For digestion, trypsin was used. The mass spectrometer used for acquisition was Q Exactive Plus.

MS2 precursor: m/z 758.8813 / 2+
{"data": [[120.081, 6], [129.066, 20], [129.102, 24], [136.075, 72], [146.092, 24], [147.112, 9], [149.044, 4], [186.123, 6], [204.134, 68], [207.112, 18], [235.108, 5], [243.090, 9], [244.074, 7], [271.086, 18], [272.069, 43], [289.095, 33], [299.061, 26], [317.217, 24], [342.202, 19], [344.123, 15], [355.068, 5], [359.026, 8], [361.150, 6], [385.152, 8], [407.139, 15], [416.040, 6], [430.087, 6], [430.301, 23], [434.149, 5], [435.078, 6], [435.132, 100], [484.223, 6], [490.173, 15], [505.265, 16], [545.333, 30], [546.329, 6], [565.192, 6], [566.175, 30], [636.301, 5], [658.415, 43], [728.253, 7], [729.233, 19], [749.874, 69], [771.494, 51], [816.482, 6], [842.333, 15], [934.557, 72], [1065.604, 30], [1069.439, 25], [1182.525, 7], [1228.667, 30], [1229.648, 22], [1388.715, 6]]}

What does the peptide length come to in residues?
12 residues.

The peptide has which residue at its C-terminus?
It is lysine (K).

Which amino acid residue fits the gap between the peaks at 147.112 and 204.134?
The interval measures 57.022 and matches glycine (G), residue mass 57.021.

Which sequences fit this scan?
QC(+57.02)YMYLLDLLGK, 0.99

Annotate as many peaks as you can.
147.112 (y1) | 204.134 (y2) | 317.217 (y3) | 430.301 (y4) | 545.333 (y5) | 658.415 (y6) | 771.494 (y7) | 934.557 (y8) | 1065.604 (y9) | 1228.667 (y10) | 289.095 (b2) | 129.102 (y1-H2O) | 186.123 (y2-H2O) | 271.086 (b2-H2O) | 272.069 (b2-NH3) | 434.149 (b3-H2O) | 435.132 (b3-NH3) | 565.192 (b4-H2O) | 566.175 (b4-NH3) | 728.253 (b5-H2O) | 729.233 (b5-NH3) | 1069.439 (b8-H2O) | 1182.525 (b9-H2O) | 749.874 (p-H2O²⁺) | 342.202 (internal-LLD) | 505.265 (internal-YLLD) | 136.075 (immonium Y)

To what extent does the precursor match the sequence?
theoretical_mz=758.8806; error=+1.0 ppm.

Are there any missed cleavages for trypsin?
None present.